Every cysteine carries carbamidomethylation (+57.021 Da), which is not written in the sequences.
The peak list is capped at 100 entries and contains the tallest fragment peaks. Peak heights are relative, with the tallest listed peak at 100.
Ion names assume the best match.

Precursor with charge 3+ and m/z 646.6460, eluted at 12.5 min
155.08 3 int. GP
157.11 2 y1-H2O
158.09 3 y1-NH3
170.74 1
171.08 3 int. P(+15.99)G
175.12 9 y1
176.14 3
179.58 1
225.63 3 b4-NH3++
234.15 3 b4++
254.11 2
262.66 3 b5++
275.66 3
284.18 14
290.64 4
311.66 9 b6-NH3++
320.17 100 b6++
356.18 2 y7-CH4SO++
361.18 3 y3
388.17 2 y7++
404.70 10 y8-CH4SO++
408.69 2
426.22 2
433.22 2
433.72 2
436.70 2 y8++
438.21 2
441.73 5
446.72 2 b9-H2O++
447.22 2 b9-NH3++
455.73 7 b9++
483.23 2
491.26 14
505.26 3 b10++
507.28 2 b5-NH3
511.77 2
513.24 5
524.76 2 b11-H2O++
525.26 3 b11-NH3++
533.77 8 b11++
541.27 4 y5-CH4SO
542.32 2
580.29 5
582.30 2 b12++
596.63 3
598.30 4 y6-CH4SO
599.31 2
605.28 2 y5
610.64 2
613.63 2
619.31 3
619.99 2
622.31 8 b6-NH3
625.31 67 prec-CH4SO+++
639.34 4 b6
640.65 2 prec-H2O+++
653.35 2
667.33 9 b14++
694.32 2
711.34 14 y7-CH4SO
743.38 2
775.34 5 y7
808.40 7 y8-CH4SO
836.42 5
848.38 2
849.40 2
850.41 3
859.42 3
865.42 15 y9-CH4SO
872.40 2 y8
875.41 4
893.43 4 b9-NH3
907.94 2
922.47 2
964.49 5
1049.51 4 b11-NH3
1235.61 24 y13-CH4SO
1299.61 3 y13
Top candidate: RGPRGDP(+15.99)GTVGPP(+15.99)GPM(+15.99)GER, 55%; alternatively RGPRGDP(+15.99)GTVGPP(+15.99)GP(+15.99)MGER, 15%; alternatively something unlisted, 30%
The peaks do not settle the modification site.
Neutral mass: 1936.916 Da

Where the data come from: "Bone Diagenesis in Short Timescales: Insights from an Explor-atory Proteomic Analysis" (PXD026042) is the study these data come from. The sample was obtained from Rattus rattus. Experimental condition: material: limb bone; extract: acid-insoluble guanidine hydrochloride extract. Digest: trypsin. Tandem mass spectra were obtained on Q Exactive HF.